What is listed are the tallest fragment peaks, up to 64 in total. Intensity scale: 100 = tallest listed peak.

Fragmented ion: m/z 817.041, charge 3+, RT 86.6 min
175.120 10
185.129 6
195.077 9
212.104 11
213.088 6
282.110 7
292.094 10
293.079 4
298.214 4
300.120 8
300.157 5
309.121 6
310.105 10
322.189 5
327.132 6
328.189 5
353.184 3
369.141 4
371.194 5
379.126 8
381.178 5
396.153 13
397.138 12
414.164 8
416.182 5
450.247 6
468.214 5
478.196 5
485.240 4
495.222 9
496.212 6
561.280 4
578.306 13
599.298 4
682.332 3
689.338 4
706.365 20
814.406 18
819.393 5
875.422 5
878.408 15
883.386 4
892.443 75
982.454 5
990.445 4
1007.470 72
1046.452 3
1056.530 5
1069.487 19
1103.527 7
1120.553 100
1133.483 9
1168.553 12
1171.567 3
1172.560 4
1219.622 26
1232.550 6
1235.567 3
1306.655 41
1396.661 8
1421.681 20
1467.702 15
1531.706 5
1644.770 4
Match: SGSSADTQAIADIVSYHM(+15.99)NFYR
How sure: 90%
Modifications: oxidation on M18 | Molecular formula: C105H157N29O37S | Matched intensity: 15% | Protein match: Proteasome subunit beta (g.29147, A0A1B6EJL9) | Location: 70-91 | Residues whose order the peaks leave open: S1-A9, A11-I13, H17-M18, N19-Y21
Peak assignments:
ion	m/z
y1	175.12
y4	599.30
y5-64	682.33
y6-64	819.39
y6	883.39
y7-64	982.45
y7	1046.45
y8-64	1069.49
y8	1133.48
y9-64	1168.55
y9	1232.55
y11-64	1396.66
y12-64	1467.70
y12	1531.71
y13	1644.77
Further peaks fit a co-eluting peptide: NPDSVLDWQQQFR (2+), giving b2 212.10, y2 322.19, b3 327.13, b4 414.16, y3 450.25, y4 578.31, y5 706.37, y6 892.44, y7 1007.47, y8 1120.55, y9 1219.62, y10 1306.66, y11 1421.68

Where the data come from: The sample: organism: Cuerna striata; material: spermatostyles (pooled from several males); extract: SDS-PAGE gel slice, in-gel tryptic digest; fraction: gel slice 4. Peptides were generated by digestion with trypsin. The spectra were recorded on Orbitrap Fusion Lumos.